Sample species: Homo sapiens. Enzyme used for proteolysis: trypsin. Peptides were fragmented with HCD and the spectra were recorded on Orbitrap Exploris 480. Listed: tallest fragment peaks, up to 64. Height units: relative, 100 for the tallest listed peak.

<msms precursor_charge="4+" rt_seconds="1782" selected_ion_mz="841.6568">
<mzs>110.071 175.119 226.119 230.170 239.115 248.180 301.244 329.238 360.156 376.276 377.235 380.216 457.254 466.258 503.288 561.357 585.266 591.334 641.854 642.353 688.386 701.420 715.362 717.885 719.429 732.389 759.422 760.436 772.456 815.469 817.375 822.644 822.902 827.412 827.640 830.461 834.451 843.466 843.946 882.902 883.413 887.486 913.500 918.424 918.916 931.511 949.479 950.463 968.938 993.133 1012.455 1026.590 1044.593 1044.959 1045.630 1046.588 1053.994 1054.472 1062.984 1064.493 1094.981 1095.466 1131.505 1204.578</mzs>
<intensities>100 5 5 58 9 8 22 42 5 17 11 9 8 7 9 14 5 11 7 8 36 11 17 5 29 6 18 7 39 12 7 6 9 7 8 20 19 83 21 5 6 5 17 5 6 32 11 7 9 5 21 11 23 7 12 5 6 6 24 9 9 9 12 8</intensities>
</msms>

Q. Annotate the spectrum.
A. y1 at 376.276, y3 at 561.357, y5 at 719.429, y6 at 834.451, y7 at 949.479, y27^3 at 1012.455, b1 at 329.238, b4 at 688.386, b5 at 759.422, b6 at 830.461, b7 at 931.511, b8 at 1044.593, b9^2 at 591.334, b10^2 at 641.854, y5-18 at 701.420, b7-18 at 913.500, b8-18 at 1026.590, a1 at 301.244, int(HT) at 239.115, int(PFD) at 360.156, imm(H) at 110.071, cleaved tag at 230.170, b10^2+i at 642.353

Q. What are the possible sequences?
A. (+229.16)-VPFDAATLHTSTAM(+15.99)AAQHGM(+15.99)DDDGTGQK(+229.16) (99%)

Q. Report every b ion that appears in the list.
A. b1, b4, b5, b6, b7, b8, b9 and b10.

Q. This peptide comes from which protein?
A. Gelsolin (GSN, P06396), residues 420 to 447.

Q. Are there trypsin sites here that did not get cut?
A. There are none.